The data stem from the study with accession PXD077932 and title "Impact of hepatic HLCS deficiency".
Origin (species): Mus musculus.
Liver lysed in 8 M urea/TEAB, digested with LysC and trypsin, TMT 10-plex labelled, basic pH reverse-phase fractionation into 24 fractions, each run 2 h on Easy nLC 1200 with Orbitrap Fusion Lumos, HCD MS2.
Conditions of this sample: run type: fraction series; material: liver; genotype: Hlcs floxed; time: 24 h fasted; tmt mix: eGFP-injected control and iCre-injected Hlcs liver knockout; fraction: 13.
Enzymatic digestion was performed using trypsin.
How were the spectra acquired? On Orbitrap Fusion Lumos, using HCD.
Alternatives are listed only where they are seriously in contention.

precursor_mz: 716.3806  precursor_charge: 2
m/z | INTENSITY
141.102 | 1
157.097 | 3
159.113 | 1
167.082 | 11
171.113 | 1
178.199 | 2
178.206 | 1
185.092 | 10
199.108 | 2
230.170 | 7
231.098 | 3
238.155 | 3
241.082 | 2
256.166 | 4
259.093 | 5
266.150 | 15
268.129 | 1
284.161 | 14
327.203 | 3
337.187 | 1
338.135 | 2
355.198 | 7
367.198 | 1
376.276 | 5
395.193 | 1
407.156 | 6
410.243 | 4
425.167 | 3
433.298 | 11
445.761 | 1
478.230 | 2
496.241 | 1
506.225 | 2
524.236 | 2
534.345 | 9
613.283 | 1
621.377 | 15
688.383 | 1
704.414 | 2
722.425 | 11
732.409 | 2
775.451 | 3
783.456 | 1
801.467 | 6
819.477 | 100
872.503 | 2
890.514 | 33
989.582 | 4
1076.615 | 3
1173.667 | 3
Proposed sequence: EEPSVAPTSTGK[TMT6plex]
Probability: 99%
Next best: nothing close
Modifications: a TMT 6/10/11-plex tag on K12
Chemical formula: C58[13C]4H103N14[15N]O23
Theoretical neutral mass: 1430.7456 Da
Precursor mass error: +0.7 ppm
Share of listed intensity explained: 89%
Cleavages seen: 10 of 11
Protein match: NADH dehydrogenase [ubiquinone] 1 alpha subcomplex assembly factor 2 (Ndufaf2, Q59J78)
Species: Mus musculus
Measured neutral mass: 1430.747 Da
Peak assignments: internal-PS-CO = 157.097; internal-PS-H2O = 167.082; internal-VA = 171.113; internal-PS = 185.092; internal-PT = 199.108; cleaved tag = 230.170; a(2) = 231.098; b(2)-H2O = 241.082; b(2) = 259.093; internal-PSV-H2O = 266.150; internal-PSV = 284.161; b(3)-H2O = 338.135; internal-PSVA = 355.198; y(1) = 376.276; y(6)++ = 410.243; b(4)-H2O = 425.167; y(2) = 433.298; y(7)++ = 445.761; b(5)-H2O = 524.236; y(3) = 534.345; b(6) = 613.283; y(4) = 621.377; y(5)-H2O = 704.414; y(5) = 722.425; y(6)-H2O = 801.467; y(6) = 819.477; y(7)-H2O = 872.503; y(7) = 890.514; y(8) = 989.582; y(9) = 1076.615; y(10) = 1173.667